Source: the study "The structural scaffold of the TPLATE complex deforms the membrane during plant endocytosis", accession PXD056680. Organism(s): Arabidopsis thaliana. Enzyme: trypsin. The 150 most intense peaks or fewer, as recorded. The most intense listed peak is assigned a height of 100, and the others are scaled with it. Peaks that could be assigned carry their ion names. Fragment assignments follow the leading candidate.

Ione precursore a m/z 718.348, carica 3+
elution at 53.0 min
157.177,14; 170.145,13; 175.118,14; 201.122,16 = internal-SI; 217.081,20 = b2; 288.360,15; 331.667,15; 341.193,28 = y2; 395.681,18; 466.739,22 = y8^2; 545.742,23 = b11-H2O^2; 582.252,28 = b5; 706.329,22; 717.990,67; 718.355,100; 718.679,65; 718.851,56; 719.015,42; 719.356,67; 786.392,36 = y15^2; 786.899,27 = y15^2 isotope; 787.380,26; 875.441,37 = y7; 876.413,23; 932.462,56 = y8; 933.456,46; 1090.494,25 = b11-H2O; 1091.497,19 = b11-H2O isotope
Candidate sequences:
- SEVEHPGPSTSIGGINYSH[Carbamidomethyl]K	tentative
Measured neutral mass: 2152.022 Da